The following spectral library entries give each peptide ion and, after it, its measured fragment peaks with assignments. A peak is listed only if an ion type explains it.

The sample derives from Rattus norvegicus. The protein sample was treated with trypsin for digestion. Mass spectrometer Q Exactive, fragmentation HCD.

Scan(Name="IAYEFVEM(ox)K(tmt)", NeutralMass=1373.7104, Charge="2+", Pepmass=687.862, Mz=np.array([120.081, 136.076, 157.133, 185.128, 230.170, 348.192, 358.176, 364.150, 376.187, 376.276, 440.181, 449.239, 459.313, 477.235, 511.219, 523.311, 588.355, 634.343, 652.353, 751.422, 834.492, 898.491, 963.533, 1027.531, 1126.595, 1197.633]), y=np.array([15, 100, 17, 26, 25, 14, 2, 16, 4, 34, 13, 4, 40, 6, 5, 17, 68, 5, 35, 18, 37, 12, 14, 5, 5, 3]), assignment=["Imm-F", "Imm-Y", "a2", "b2", "whole tag", "b3", "internal-EFV-H2O", "internal-AYE", "internal-EFV", "y1", "internal-YEF", "a4", "y2-CH4SO", "b4", "internal-AYEF", "y2", "y3-CH4SO", "y3-H2O", "y3", "y4", "y5-CH4SO", "y5", "y6-CH4SO", "y6", "y7-CH4SO", "y8-CH4SO"])
Estimated probability: 99%

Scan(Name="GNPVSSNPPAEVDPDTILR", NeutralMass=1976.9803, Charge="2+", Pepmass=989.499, Mz=np.array([141.102, 169.097, 169.133, 172.071, 175.119, 197.128, 212.103, 241.130, 252.098, 266.150, 269.124, 271.176, 284.160, 288.204, 298.139, 314.134, 340.198, 351.165, 368.193, 395.192, 438.198, 485.235, 502.335, 512.234, 609.287, 613.323, 613.826, 661.851, 697.384, 714.414, 829.440, 928.504, 1057.545, 1058.548, 1128.588, 1225.640, 1322.692, 1523.755]), y=np.array([3, 4, 38, 7, 13, 13, 2, 7, 3, 13, 16, 3, 14, 3, 5, 1, 6, 4, 6, 6, 5, 4, 30, 4, 12, 3, 4, 12, 4, 100, 5, 3, 3, 3, 2, 9, 21, 2]), assignment=["internal-PA-CO", "internal-PA", "internal-PV-CO", "b2", "y1", "internal-PV", "internal-NP", "a3", "b3-NH3", "internal-PPA", "b3", "y2-NH3", "internal-PVS", "y2", "internal-PAE", "internal-PDT", "a4", "b4-NH3", "b4", "internal-PPAE", "b5-NH3", "internal-PVSSN", "y4", "internal-PAEVD", "internal-PPAEVD", "y11++", "y11++ M+1", "y12++", "y6-NH3", "y6", "y7", "y8", "y9", "y9 M+1", "y10", "y11", "y12", "y14"])
Estimated probability: 99%

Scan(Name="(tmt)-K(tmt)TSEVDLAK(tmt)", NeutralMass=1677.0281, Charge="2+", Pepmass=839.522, Mz=np.array([230.170, 376.275, 447.313, 559.433, 559.823, 560.395, 587.428, 616.364, 675.424, 688.476, 774.496, 830.513, 876.552, 903.533, 904.550, 975.621, 990.565, 1003.617, 1073.600, 1091.613, 1118.643, 1231.733, 1302.759]), y=np.array([100, 50, 24, 13, 21, 56, 32, 4, 14, 15, 5, 20, 11, 5, 35, 7, 15, 17, 5, 26, 93, 23, 26]), assignment=["whole tag", "y1", "y2", "a1", "b6++", "y3", "b1", "b7++", "y4", "b2", "y5", "parent-H2O++", "a4", "y6", "b4", "a5", "y7", "b5", "y8-H2O", "y8", "b6", "b7", "b8"])
Estimated probability: 99%

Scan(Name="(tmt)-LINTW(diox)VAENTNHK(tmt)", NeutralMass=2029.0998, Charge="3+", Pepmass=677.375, Mz=np.array([102.055, 110.072, 198.087, 201.087, 216.098, 230.170, 257.171, 305.679, 314.192, 315.259, 320.124, 343.254, 355.710, 356.204, 364.717, 376.276, 413.225, 421.737, 456.339, 477.746, 513.335, 570.381, 610.350, 627.377, 653.420, 671.428, 671.699, 728.425, 825.445, 842.467, 861.504, 871.483, 889.498, 954.490, 960.569, 971.510, 988.567, 1025.520, 1042.548, 1059.603, 1188.646]), y=np.array([8, 50, 6, 7, 13, 100, 47, 8, 13, 11, 7, 39, 6, 6, 8, 95, 7, 9, 33, 6, 67, 40, 9, 30, 8, 25, 9, 22, 8, 23, 20, 6, 99, 9, 12, 14, 38, 9, 19, 26, 19]), assignment=["Imm-E", "Imm-H", "internal-NT-H2O", "internal-AE", "internal-NT", "whole tag", "y2++", "y3-NH3++", "y3++", "a1", "internal-TW(diox)", "b1", "y4-H2O++", "y4-NH3++", "y4++", "y1", "y5-NH3++", "y5++", "b2", "y6-NH3++", "y2", "b3", "y3-NH3", "y3", "b4-H2O", "b4", "parent-NH3+++", "y4", "y5-NH3", "y5", "a5", "b5-H2O", "b5", "y6-NH3", "a6", "y6", "b6", "y7-NH3", "y7", "b7", "b8"])
Estimated probability: 90%